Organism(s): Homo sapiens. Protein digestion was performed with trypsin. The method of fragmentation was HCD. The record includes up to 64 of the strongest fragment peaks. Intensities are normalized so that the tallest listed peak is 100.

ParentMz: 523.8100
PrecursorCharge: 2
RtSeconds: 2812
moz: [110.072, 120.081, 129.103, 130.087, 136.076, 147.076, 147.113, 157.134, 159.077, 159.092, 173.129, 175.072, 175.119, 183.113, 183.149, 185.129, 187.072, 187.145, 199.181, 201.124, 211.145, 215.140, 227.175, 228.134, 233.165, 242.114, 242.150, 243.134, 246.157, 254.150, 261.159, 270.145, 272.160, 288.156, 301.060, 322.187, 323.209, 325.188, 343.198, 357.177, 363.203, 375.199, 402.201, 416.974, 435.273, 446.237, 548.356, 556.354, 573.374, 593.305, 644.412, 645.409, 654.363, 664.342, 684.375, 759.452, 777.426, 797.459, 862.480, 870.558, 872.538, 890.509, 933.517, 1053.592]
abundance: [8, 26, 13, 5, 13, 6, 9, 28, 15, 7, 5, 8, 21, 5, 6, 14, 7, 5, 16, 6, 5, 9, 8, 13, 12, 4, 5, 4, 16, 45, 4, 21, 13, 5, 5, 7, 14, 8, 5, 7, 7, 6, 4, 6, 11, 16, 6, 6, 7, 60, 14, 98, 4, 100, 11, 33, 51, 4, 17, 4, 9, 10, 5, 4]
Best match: RLLAFAEAR (secure)
Modified residues: none
Formula: C47H79N15O12
Calculated mass: 1045.6033 Da
Protein: Probable N-acetyltransferase 14 (NAT14, Q8WUY8)
Precursor neutral mass: 1045.605 Da
Stretches of unproven order: none
Labelled peaks: 120.081 (F immonium), 175.119 (y1), 246.157 (y2), 375.199 (y3), 446.237 (y4), 593.305 (y5), 664.342 (y6), 777.426 (y7), 890.509 (y8)
Probable co-eluting peptide: LASMATLLAR [z=2] - 185.129 (b2), 272.160 (b3), 573.374 (y5), 644.412 (y6), 862.480 (y8), 933.517 (y9)